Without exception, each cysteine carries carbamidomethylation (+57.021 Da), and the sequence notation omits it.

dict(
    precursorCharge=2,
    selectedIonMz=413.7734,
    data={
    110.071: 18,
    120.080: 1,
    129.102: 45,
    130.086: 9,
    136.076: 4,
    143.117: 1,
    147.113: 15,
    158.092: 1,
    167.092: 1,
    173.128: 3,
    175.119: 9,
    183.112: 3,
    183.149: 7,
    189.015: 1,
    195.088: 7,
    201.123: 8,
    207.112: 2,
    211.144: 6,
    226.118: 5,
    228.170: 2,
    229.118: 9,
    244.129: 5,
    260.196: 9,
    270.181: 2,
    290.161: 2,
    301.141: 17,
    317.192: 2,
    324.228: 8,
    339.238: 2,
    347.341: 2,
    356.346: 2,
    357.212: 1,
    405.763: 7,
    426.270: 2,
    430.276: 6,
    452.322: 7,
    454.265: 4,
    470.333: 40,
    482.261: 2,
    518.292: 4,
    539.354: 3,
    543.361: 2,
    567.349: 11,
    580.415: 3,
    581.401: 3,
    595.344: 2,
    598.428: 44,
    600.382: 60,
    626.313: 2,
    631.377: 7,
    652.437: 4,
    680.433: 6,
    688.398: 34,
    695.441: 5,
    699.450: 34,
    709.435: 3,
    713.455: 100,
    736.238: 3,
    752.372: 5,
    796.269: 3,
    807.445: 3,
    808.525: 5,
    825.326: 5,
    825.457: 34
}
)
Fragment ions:
mz,ion
147.11,y1
260.20,y2
470.33,y4
598.43,y5
713.46,y6
229.12,b2
357.21,b3
454.27,b4
567.35,b5
680.43,b6
129.10,y1-H2O
130.09,y1-NH3
452.32,y4-H2O
581.40,y5-NH3
695.44,y6-H2O
201.12,a2
426.27,a4
539.35,a5
652.44,a6
324.23,int. PLL
339.24,int. KPL
Match: LDKPLLK - low, 50% / IDKPILK - low, 50%

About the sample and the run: Origin (species): Homo sapiens. Experimental condition: strain: Jurkat T cells with Raji B cells; material: cell lysate; extract: Strep-Tactin affinity purification of PD-1 complexes. The protease here was trypsin. Acquisition was done on Orbitrap Fusion Lumos. Processing: isotope clusters collapsed and converted to charge 1; other peaks left as measured.